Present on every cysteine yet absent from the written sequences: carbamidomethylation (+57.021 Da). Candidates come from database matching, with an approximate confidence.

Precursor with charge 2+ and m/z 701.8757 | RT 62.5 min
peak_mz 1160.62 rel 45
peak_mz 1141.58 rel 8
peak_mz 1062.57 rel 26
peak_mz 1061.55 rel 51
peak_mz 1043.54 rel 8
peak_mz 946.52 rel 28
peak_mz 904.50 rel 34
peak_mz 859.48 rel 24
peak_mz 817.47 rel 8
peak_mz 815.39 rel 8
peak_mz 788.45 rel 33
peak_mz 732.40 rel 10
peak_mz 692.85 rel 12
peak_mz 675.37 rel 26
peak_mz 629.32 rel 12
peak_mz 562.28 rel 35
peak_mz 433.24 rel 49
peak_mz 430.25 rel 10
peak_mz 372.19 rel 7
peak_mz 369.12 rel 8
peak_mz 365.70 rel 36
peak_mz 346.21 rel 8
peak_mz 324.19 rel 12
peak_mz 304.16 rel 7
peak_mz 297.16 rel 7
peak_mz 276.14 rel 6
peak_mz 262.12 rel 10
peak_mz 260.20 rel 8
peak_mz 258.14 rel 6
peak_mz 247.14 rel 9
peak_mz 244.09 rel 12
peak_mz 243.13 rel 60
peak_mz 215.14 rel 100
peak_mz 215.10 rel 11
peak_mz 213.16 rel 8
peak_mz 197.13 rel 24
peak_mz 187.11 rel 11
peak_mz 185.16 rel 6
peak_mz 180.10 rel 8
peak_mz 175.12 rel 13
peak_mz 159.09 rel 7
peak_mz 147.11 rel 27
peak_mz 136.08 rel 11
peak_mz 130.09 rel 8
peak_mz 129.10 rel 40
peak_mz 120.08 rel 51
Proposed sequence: EIVDSALLESAQK
Reliability: 99%
Mods: none
Chemical formula: C60H103N15O23
Mass error: +1.2 ppm
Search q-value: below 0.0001
Annotated peaks: y1-H2O (129.10); y1-NH3 (130.09); y1 (147.11); int IV-CO (185.16); int VD-CO (187.11); int IV (213.16); int VD (215.10); a2 (215.14); b2 (243.13); y2-NH3 (258.14); b3-H2O (324.19); y3 (346.21); y8²⁺ (430.25); y4 (433.24); y5 (562.28); y6 (675.37); y7 (788.45); y8 (859.48); y9 (946.52); y10-H2O (1043.54); y10 (1061.55); y11 (1160.62)

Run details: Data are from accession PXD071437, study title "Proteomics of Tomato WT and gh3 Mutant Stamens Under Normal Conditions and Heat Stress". Organism of origin: Solanum lycopersicum. The sample: strain: Micro-Tom; material: stamens from 10 mm floral buds. The peptides come from proteins digested with trypsin. Note that the instrument was Q Exactive.